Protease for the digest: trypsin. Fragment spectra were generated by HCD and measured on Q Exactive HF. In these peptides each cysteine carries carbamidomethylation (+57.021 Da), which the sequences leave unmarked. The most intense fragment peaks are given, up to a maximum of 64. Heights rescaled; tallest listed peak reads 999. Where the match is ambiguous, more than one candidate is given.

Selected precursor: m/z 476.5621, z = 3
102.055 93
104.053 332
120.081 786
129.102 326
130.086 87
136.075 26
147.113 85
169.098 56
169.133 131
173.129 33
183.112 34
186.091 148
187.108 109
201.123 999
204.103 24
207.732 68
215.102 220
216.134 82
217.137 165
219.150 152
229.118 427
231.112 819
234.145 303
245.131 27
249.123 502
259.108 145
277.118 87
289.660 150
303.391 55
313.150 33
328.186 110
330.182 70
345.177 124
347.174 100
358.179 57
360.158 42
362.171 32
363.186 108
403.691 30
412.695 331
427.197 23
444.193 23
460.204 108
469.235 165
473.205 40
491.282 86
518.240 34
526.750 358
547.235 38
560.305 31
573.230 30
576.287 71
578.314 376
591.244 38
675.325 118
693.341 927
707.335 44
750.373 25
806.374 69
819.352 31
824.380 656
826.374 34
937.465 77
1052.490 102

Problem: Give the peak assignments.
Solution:
a1: 102.055
imm. M: 104.053
imm. F: 120.081
y1-H2O: 129.102
y1-NH3: 130.086
y1: 147.113
internal-VD-CO: 187.108
internal-DL-CO: 201.123
internal-VD: 215.102
y2-H2O: 216.134
internal-LM-CO: 217.137
internal-DL: 229.118
y2: 234.145
internal-LM: 245.131
a2: 249.123
b2-H2O: 259.108
b2: 277.118
y5++: 289.660
internal-VDL: 328.186
y3-H2O: 345.177
y6++: 347.174
b3-H2O: 358.179
internal-DLM: 360.158
internal-FVD: 362.171
y3: 363.186
y7-H2O++: 403.691
y7++: 412.695
internal-N[+0.9840]SKE: 460.204
y8++: 469.235
b4-H2O: 473.205
y4: 491.282
y9-NH3++: 518.240
y9++: 526.750
y5-H2O: 560.305
y10++: 576.287
y5: 578.314
y6-H2O: 675.325
y6: 693.341
y7-H2O: 806.374
y7: 824.380
y8: 937.465
y9: 1052.490

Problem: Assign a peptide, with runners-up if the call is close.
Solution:
1. EFVDLMN[+0.9840]SKESK - 0.99

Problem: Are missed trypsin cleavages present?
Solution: Cleavage did not occur after K9; the total is 1.